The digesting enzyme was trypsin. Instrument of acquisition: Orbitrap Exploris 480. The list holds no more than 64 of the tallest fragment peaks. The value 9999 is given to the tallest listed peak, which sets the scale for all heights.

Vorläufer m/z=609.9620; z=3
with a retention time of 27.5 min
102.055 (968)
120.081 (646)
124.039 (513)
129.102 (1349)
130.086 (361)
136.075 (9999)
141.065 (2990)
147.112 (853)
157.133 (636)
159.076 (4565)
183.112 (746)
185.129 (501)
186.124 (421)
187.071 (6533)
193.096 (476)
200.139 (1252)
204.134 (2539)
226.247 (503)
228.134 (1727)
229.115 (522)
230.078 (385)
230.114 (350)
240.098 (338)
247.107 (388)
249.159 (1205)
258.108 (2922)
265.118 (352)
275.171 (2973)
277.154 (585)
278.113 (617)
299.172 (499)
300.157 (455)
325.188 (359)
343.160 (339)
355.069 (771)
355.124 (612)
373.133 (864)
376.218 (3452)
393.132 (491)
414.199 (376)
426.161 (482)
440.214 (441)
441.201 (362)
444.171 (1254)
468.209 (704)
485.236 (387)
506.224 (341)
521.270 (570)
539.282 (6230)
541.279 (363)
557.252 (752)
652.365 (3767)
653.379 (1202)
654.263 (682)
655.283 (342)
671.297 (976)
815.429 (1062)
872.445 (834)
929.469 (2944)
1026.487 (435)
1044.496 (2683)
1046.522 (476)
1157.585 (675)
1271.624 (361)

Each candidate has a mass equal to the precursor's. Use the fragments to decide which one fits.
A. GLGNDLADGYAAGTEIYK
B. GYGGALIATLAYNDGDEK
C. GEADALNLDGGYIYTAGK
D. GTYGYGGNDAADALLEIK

Answer C: GEADALNLDGGYIYTAGK.

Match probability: 99%
Explained peaks:
* 102.055 = E immonium
* 129.102 = y1-H2O+
* 130.086 = y1-NH3+
* 136.075 = Y immonium
* 147.112 = y1+
* 157.133 = internal-AL-CO
* 159.076 = a2+
* 185.129 = internal-AL
* 186.124 = y2-H2O+
* 187.071 = b2+
* 200.139 = internal-LN-CO
* 204.134 = y2+
* 228.134 = internal-LN
* 229.115 = internal-LD
* 230.078 = internal-DGG
* 230.114 = a3+
* 240.098 = b3-H2O+
* 247.107 = internal-YT-H2O
* 249.159 = internal-YI-CO
* 258.108 = b3+
* 265.118 = internal-YT
* 275.171 = y3+
* 277.154 = internal-YI
* 278.113 = internal-GGY
* 299.172 = internal-ALN
* 300.157 = internal-DAL
* 343.160 = internal-NLD
* 355.124 = b4-H2O+
* 373.133 = b4+
* 376.218 = y4+
* 414.199 = internal-DALN
* 426.161 = b5-H2O+
* 440.214 = internal-YIY
* 444.171 = b5+
* 521.270 = y5-H2O+
* 539.282 = y5+
* 557.252 = b6+
* 652.365 = y6+
* 671.297 = b7+
* 815.429 = y7+
* 872.445 = y8+
* 929.469 = y9+
* 1026.487 = y10-H2O+
* 1044.496 = y10+
* 1157.585 = y11+
* 1271.624 = y12+